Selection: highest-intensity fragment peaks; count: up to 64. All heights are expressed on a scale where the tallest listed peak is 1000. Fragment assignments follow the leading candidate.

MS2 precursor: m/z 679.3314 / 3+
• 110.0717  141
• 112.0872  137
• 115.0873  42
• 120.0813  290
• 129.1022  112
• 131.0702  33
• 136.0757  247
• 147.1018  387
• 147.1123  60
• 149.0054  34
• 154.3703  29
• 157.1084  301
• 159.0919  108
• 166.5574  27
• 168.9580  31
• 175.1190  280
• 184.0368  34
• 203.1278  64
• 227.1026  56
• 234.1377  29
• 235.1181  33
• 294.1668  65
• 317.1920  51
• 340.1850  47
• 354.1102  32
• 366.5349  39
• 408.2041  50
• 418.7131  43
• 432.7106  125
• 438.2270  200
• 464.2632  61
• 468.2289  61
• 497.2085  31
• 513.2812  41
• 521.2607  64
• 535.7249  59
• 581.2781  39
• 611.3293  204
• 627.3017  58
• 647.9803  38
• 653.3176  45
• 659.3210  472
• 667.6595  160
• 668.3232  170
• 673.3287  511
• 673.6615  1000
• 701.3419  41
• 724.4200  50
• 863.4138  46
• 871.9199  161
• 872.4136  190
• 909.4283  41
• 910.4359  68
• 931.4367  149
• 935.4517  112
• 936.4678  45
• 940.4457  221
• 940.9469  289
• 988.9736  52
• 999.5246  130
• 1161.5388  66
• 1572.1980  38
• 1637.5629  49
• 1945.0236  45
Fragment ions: nothing assigned
Possible peptides: not identified
Observed mass: 2034.972 Da

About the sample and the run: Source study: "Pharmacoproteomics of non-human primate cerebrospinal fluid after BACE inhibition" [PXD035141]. The biological material was derived from Macaca mulatta. The sample: material: cerebrospinal fluid. The digestion used trypsin. Spectra from Q Exactive, fragmentation method HCD.